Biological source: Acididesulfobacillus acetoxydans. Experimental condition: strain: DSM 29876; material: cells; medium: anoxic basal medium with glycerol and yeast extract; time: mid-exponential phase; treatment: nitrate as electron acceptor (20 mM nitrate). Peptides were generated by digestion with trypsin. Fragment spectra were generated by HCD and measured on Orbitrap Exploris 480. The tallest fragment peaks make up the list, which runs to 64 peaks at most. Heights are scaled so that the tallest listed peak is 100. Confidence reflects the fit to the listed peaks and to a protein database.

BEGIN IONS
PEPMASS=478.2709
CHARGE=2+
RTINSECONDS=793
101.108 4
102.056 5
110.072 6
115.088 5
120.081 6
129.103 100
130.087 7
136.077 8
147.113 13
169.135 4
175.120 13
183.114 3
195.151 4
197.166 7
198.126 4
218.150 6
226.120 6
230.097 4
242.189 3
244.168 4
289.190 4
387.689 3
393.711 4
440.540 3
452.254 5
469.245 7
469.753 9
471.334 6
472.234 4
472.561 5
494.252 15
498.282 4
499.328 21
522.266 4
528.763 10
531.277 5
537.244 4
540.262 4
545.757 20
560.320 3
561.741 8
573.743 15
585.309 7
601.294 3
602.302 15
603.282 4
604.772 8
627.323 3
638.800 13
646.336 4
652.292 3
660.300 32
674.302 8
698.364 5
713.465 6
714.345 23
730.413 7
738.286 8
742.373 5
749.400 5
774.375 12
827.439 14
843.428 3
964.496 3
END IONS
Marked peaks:
147.113	y1 +K
218.150	y2 +A
289.190	y3 +A
452.254	y4 +Y
714.345	y6 +FD
827.439	y7 +I
242.189	b2 +KI
129.103	y1-H2O
130.087	y1-NH3
101.108	a1
469.753	precursor-NH3++
120.081	immonium F
136.077	immonium Y
Candidate: KIFDYAAK
Match probability: 0.99
PTMs: none
Chemical formula: C46H70N10O12
Theoretical neutral mass: 954.5175 Da
Precursor mass error: +10.2 ppm
Share of listed intensity explained: 36%
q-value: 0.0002
From protein: ATPase (DEACI_0203, A0A8S0XUM4)
Residues: 167-174
Taxon: Acididesulfobacillus acetoxydans
Neutral mass: 954.527 Da